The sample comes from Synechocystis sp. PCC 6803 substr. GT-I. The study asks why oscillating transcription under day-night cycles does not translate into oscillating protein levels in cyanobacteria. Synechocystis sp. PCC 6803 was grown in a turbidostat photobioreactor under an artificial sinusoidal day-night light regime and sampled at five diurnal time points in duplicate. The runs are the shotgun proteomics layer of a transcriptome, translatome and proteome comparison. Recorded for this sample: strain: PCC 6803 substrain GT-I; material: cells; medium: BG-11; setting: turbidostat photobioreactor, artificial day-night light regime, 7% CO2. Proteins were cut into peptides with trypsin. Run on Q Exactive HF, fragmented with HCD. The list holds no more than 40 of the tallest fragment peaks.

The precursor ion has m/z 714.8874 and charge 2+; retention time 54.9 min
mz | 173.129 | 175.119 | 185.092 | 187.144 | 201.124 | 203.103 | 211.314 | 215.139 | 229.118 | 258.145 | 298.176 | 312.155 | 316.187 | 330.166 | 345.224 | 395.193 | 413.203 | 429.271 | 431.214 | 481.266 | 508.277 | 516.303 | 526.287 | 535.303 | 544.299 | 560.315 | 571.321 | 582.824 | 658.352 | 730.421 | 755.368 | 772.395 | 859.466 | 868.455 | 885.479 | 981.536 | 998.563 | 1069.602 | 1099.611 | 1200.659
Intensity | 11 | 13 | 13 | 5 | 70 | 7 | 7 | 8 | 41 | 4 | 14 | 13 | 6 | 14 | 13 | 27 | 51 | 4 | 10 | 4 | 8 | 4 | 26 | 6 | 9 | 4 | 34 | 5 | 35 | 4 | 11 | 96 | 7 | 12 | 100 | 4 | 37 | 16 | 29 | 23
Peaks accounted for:
ion	m/z
y1+ +R	175.119
y3+ +GL	345.224
y5+ +PE	571.321
y6+ +S	658.352
y7+ +N	772.395
y8+ +L	885.479
y9+ +L	998.563
y10+ +T	1099.611
y11+ +T	1200.659
b2+ +DI	229.118
b3+ +T	330.166
b4+ +T	431.214
b5+ +L	544.299
y7-NH3+	755.368
y8-NH3+	868.455
y9-NH3+	981.536
b3-H2O+	312.155
b4-H2O+	413.203
b5-H2O+	526.287
a2+	201.124
a5+	516.303
int. SP	185.092
int. IT-CO	187.144
int. TT	203.103
int. IT	215.139
int. ITT-H2O	298.176
int. ITT	316.187
int. ITTL	429.271
First choice: DITTLLNSPEGLR, confident
Modified residues: none
Chemical formula: C61H105N17O22
Calculated mass: 1427.7620 Da
Error: -1.2 ppm
Backbone bonds with an ion: 9 of 12
Protein: Adenine phosphoribosyltransferase (apt, P73935)
Residues: 22-34
Measured neutral mass: 1427.760 Da